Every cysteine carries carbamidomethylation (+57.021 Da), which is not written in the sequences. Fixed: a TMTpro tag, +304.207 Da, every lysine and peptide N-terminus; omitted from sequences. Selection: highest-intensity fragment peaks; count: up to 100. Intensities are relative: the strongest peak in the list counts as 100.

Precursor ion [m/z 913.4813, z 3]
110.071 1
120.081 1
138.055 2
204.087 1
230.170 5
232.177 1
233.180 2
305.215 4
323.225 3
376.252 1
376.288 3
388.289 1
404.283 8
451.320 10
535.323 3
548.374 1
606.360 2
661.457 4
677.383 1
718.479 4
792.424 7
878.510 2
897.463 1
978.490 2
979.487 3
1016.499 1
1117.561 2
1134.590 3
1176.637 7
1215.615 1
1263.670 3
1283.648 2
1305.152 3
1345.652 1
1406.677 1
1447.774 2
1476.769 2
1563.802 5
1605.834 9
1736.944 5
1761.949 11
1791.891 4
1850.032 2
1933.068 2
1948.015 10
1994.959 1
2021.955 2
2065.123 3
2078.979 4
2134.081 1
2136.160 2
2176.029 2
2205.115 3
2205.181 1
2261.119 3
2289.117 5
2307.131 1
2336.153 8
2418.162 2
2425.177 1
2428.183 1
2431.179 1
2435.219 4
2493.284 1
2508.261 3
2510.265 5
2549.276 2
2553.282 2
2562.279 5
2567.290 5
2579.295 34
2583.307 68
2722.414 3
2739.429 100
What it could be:
#1 VMAADADRPMLSPGGSCGPIK | highly likely, 90%
Error: +0.4 ppm | Share of listed intensity explained: 15% | Bond coverage: 12 of 20 | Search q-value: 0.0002 | From protein: General transcription factor II-I (Gtf2i, Q5U2Y1) | Protein positions: 199-219
Fragment matches: y1 (451.320), y3 (661.457), y4 (718.479), y5 (878.510), y9 (1176.637), y10 (1263.670), b1 (404.283), b2 (535.323), b3 (606.360), b5 (792.424), b7 (978.490), b8 (1134.590), b8-NH3 (1117.561), b10-NH3 (1345.652), a1 (376.288), tag ion (305.215)

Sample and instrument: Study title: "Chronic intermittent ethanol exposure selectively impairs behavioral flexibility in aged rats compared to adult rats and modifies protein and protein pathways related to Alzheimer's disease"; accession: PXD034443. The sample derives from Rattus norvegicus. Experimental condition: material: hippocampus; time: young adult (8 weeks old at start); tmt mix: ethanol gavage and water gavage rats; fraction: 6. Proteins were cut into peptides with trypsin. Instrument of acquisition: Q Exactive HF.